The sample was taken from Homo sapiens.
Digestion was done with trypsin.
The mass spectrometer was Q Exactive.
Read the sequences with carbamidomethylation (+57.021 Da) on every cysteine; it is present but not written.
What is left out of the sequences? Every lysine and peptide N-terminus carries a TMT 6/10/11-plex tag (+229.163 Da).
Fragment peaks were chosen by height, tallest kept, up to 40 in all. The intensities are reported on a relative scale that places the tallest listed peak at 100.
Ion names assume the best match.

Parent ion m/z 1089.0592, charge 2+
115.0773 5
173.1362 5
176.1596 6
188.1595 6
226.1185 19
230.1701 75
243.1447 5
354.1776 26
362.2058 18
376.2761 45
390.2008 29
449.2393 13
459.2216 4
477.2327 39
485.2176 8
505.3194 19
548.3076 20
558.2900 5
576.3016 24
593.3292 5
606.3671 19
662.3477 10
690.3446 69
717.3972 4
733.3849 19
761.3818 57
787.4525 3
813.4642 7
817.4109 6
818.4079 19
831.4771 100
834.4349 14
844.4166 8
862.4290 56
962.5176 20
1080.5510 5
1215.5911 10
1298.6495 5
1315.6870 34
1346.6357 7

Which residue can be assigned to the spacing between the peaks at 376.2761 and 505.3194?
Between the peaks lies a gap of 129.0433, matching glutamate (E), for which the residue mass is 129.0426.

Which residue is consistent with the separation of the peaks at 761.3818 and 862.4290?
The gap amounts to 101.0472; the matching residue is threonine (T) at residue mass 101.0477.

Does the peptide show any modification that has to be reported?
No.

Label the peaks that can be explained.
376.28 is y1 +K | 505.32 is y2 +E | 606.37 is y3 +T | 831.48 is y5 +PQ | 962.52 is y6 +M | 1315.69 is y9 +PQQ | 390.20 is b1 +C | 477.23 is b2 +S | 576.30 is b3 +V | 690.34 is b4 +N | 761.38 is b5 +A | 862.43 is b6 +T | 1215.59 is b9 +PQQ | 1346.64 is b10 +M | 717.40 is y4-NH3 | 813.46 is y5-H2O | 1298.65 is y9-NH3 | 459.22 is b2-H2O | 558.29 is b3-H2O | 844.42 is b6-H2O | 362.21 is a1 | 449.24 is a2 | 548.31 is a3 | 662.35 is a4 | 733.38 is a5 | 834.43 is a6 | 1080.55 is precursor-NH3++ | 226.12 is int PQ | 354.18 is int PQQ | 485.22 is int PQQM | 230.17 is whole tag

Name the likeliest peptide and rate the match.
CSVNATPQQMPQTEK
Confidence in the match: confident, 99%

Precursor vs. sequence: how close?
With a calculated m/z of 1089.0584, the error comes to +0.7 ppm.

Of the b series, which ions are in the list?
b1, b2, b3, b4, b5, b6, b9 and b10.

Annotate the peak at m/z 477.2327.
You are looking at b2 at m/z 477.2327, which corresponds to the first 2 residues (CS), charge 1+.

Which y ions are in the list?
y1, y2, y3, y5, y6 and y9.